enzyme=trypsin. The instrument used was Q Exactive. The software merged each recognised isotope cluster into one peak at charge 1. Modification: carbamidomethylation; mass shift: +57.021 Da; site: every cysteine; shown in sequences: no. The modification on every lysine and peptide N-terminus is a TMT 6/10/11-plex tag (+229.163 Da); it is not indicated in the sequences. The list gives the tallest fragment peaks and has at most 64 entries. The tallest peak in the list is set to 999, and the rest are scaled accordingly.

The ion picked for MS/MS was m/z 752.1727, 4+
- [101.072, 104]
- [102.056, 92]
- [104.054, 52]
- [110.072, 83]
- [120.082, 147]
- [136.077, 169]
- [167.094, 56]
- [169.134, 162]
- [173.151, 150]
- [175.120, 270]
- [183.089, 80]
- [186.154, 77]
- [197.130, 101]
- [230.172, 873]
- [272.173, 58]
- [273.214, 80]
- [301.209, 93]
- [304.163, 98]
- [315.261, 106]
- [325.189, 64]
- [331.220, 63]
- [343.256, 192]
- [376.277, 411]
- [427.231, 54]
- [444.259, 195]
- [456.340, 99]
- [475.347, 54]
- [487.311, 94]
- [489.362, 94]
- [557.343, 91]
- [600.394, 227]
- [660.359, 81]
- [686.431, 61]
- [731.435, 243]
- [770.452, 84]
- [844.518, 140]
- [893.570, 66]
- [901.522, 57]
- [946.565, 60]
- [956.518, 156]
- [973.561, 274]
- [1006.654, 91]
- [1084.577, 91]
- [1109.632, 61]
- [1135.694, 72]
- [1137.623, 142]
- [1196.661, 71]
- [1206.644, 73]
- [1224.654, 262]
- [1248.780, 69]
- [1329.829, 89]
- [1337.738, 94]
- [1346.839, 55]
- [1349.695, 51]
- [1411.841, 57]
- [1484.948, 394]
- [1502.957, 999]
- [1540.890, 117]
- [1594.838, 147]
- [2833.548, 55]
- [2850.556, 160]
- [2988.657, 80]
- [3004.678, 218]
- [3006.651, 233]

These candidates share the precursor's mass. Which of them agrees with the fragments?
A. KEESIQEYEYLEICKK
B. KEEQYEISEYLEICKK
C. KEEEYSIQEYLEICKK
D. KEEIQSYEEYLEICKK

C fits best. Counting the matched b and y ions gives 8 for A, 9 for B, 11 for C and 8 for D.

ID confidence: 0.99
Explained peaks:
* 230.172 = intact tag
* 376.277 = y1
* 1224.654 = b6
* 136.077 = Imm-Y
* 1594.838 = b9
* 1137.623 = b5
* 1540.890 = y8
* 101.072 = Imm-Q
* 1337.738 = b7
* 102.056 = Imm-E
* 1006.654 = y4
* 1206.644 = b6-H2O
* 1135.694 = y5
* 1196.661 = a6
* 1248.780 = y6
* 893.570 = y3
* 1109.632 = a5
* 1411.841 = y7